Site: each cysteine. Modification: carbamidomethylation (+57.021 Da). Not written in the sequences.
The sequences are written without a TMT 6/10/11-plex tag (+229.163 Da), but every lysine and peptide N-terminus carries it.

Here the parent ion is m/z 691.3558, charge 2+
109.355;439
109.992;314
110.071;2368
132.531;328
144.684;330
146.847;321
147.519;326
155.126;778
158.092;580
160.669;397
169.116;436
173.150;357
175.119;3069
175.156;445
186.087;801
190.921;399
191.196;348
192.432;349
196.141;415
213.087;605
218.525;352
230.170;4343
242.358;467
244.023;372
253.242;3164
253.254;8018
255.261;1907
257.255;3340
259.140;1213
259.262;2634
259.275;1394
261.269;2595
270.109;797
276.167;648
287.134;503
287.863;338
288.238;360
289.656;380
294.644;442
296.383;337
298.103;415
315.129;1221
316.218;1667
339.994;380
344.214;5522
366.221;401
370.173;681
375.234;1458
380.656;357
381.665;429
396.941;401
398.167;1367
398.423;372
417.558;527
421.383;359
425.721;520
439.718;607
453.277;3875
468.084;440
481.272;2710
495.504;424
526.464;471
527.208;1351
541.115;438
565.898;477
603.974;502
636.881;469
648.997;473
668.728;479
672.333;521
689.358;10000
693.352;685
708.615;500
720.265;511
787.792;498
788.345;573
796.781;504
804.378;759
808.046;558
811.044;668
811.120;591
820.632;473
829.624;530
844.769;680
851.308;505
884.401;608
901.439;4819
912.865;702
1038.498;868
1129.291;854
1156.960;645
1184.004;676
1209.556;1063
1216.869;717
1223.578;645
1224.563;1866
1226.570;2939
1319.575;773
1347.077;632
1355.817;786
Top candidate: NHPDGQEVTR
Match probability: 99%
Other contenders: -
Elemental formula: C54[13C]4H93N18[15N]O20
Calculated monoisotopic mass: 1380.6949 Da
Matched intensity: 45%
Bonds covered: 8 of 9
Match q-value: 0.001
Source protein: DNA replication licensing factor MCM7 (MCM7, A0A8B6GN57)
Precursor neutral mass: 1380.697 Da
Residues the ladder does not order: G5-Q6
Explained peaks:
* 110.07 = immonium H
* 158.09 = y1-NH3
* 175.12 = y1
* 230.17 = whole tag
* 259.14 = y2-NH3
* 270.11 = PDG internal
* 276.17 = y2
* 315.13 = GQE internal
* 316.22 = a1
* 344.21 = b1
* 375.23 = y3
* 398.17 = PDGQ internal
* 439.72 = b6++
* 453.28 = a2
* 481.27 = b2
* 527.21 = PDGQE internal
* 672.33 = y6-NH3
* 689.36 = y6
* 693.35 = b4
* 804.38 = y7
* 901.44 = y8
* 1038.50 = y9

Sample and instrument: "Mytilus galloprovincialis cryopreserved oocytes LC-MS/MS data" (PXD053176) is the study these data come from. This sample is of Mytilus galloprovincialis origin. Sample conditions: material: oocytes; multiplexed conditions: seawater control, DMSO 1.5 M, ethylene glycol 1.5 M, each cryoprotectant with flash freezing or monitored slow freezing; fraction: 1. The peptides come from proteins digested with trypsin. The spectra were recorded on LTQ Orbitrap Elite.